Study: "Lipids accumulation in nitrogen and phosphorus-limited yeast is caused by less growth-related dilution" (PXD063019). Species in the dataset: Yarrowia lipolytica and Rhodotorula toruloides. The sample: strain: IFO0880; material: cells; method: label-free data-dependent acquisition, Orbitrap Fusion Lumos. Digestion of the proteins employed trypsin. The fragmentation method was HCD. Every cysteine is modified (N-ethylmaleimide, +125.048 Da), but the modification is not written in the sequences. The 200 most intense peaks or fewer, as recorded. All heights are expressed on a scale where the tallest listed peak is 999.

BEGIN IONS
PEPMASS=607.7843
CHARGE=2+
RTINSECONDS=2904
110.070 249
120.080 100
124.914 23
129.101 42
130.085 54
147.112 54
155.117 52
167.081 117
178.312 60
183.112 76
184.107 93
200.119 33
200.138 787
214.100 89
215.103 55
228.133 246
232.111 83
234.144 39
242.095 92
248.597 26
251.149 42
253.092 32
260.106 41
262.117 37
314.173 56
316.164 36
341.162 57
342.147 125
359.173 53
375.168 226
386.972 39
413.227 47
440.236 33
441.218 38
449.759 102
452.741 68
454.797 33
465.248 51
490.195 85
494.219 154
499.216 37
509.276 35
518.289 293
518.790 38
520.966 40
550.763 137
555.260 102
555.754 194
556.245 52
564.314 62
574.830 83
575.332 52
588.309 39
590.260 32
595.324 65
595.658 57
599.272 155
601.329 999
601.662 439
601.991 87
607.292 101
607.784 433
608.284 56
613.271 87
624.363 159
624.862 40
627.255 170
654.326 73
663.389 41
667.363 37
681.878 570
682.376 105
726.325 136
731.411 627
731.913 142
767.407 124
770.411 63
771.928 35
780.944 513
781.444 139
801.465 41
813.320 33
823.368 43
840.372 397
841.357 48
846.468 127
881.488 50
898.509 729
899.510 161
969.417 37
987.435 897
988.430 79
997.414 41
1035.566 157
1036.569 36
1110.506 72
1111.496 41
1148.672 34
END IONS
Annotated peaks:
  110.07 H immonium
  120.08 F immonium
  129.10 y(1)-H2O
  130.09 y(1)-NH3
  147.11 y(1)
  200.14 a(2)
  228.13 b(2)
  375.17 y(2)
  490.20 y(3)
  494.22 y(7)++
  550.76 y(8)++
  588.31 b(5)
  599.27 precursor-NH3++
  607.78 precursor++
  608.28 precursor++ M+1
  627.26 y(4)
  726.33 y(5)
  823.37 b(7)-NH3
  840.37 y(6)
  969.42 y(7)-H2O
  987.44 y(7)
  988.43 y(7) M+1
Possible sequences:
  NLFNVHDCK | almost certain
Modifications: only the fixed ones
Molecular formula: C53H79N15O16S
Calculated mass: 1213.5550 Da
Precursor mass error: -0.8 ppm
Share of listed intensity explained: 34%
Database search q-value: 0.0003
From protein: Eukaryotic translation initiation factor 3 subunit B (PRT1, A0A0K3CEB3)
Protein positions: 403-411
Taxon: Rhodotorula toruloides
Order taken from the database: none